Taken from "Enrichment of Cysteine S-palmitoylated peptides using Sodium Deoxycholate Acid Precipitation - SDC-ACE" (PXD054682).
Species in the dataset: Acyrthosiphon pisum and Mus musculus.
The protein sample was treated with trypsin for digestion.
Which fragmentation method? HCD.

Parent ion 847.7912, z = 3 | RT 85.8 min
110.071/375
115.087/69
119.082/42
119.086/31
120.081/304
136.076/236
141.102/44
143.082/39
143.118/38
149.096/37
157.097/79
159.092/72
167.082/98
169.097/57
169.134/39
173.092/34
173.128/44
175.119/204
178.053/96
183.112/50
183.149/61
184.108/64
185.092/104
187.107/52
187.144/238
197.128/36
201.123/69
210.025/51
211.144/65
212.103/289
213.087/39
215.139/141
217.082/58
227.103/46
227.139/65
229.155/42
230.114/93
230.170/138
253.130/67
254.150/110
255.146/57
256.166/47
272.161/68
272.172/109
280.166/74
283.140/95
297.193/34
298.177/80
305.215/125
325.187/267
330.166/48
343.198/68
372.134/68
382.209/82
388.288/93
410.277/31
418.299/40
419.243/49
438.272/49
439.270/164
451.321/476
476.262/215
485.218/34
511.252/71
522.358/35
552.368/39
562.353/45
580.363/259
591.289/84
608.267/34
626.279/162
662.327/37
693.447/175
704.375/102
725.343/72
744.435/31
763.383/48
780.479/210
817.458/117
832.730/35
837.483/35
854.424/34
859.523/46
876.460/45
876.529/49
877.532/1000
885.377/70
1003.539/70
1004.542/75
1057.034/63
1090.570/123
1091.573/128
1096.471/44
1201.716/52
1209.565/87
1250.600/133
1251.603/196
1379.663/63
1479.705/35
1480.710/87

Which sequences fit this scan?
{"AALSLPANVEDVC[Carbamidomethyl]PNIPSLEK[TMTpro]": 0.99}

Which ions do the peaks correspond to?
y1 (451.321); y2 (580.363); y3 (693.447); y4 (780.479); y5 (877.532); y5(2+) (439.270); y8 (1201.716); b2 (143.082); b3 (256.166); b4 (343.198); b9 (837.483); y2-18 (562.353); y5-18 (859.523); y17-17(2+) (1091.573); b4-18 (325.187); b5-18 (438.272); a2 (115.087); int ALS-18 (254.150); int ALS (272.161); int SLP-18 (280.166); int PAN (283.140); int SLP (298.177); int SLE (330.166); int C[Carbamidomethyl]PN (372.134); int PANV (382.209); int C[Carbamidomethyl]PNI (485.218); int PANVE (511.252); int PANVED (626.279); whole tag (305.215)

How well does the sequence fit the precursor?
The calculated m/z comes out at 847.7900, for an error of +1.5 ppm.

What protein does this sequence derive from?
Ryanodine receptor 2 (Ryr2, E9Q401, Mus musculus), residues 3192 to 3212.

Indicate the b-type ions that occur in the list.
b2, b3, b4 and b9.